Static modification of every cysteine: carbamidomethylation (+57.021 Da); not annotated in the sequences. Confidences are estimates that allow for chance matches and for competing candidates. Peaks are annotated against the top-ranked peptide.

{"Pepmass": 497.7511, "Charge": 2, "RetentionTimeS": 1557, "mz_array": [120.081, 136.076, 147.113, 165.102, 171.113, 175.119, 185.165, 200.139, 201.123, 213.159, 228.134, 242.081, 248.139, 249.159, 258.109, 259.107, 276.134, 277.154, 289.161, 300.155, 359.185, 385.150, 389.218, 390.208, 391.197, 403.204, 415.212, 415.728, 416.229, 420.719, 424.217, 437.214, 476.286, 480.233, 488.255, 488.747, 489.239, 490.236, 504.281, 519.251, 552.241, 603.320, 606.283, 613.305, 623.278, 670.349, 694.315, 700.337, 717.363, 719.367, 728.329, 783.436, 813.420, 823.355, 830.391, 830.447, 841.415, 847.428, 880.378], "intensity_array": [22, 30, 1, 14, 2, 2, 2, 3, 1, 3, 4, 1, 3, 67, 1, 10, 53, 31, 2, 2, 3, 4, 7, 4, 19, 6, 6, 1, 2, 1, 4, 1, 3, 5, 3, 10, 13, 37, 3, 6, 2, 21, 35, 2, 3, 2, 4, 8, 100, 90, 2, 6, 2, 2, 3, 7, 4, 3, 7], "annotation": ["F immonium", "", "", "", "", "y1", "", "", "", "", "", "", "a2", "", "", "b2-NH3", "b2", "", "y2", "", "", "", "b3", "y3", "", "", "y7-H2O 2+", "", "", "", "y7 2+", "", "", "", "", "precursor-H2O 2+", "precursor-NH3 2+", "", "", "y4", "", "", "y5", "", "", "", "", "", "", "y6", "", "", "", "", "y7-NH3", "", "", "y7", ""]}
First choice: FQLSETNR
Probability correct: 99%
Modified residues: none | Theoretical neutral mass: 993.4880 Da | Share of listed intensity explained: 39% | Order not fixed by the main ion series: none
Probable co-eluting peptide: YLNLSNNR (2+), giving 277.15 [b2] | 391.20 [b3] | 403.20 [y3] | 490.24 [y4] | 504.28 [b4] | 603.32 [y5] | 717.36 [y6] | 830.45 [y7]

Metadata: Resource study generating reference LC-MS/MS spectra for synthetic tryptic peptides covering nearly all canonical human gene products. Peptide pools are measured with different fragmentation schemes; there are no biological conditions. Experimental condition: run type: standard. Peptide fragmentation: HCD. The sample consists of synthetic peptides.